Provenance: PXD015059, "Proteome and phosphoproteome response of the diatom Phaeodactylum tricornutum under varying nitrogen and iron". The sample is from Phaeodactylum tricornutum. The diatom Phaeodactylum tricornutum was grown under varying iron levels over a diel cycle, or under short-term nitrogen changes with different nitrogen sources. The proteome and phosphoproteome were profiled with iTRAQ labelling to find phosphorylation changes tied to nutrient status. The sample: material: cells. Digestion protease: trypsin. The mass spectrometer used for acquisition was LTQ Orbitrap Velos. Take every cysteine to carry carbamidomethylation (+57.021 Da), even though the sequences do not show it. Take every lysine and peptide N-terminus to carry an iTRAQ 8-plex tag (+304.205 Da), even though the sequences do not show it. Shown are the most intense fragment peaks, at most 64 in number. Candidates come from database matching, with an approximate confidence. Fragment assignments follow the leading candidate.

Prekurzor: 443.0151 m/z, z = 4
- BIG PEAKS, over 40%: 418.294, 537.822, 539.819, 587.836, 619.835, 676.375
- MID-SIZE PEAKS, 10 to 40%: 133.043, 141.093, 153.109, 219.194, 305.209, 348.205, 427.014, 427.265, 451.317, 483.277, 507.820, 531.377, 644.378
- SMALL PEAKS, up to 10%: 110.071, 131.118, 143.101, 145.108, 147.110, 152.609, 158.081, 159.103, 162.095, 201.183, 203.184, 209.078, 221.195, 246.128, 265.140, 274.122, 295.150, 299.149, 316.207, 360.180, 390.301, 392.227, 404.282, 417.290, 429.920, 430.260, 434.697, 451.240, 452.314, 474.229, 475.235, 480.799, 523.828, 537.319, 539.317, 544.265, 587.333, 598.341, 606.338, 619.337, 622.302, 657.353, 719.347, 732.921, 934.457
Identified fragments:
  619.835 y7^2+
  418.294 b1
  539.819 y6^2+
  537.822 b6^2+
  676.375 y8^2+
  587.836 y7-CH4SO^2+
  348.205 y3^2+
  305.209 tag ion
  451.317 y1
  644.378 y8-CH4SO^2+
  483.277 y5^2+
  531.377 b2
  507.820 y6-CH4SO^2+
  427.265 precursor-CH4SO^4+ isotope
  133.043 imm C(cam)
  427.014 precursor-CH4SO^4+
  390.301 a1
  480.799 b5^2+
  274.122 internal-LC
  246.128 internal-LC-CO
  544.265 internal-CLRN
  316.207 y3-CH4SO^2+
Peptide candidates:
1. ILCLRNPM(ox)K: almost certain, 99%
Mods: oxidation on M8; Calculated mass: 1768.0313 Da; Backbone bonds with an ion: 7 of 8; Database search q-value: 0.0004; Organism: Phaeodactylum tricornutum; Order not shown by the fragments: P7-M8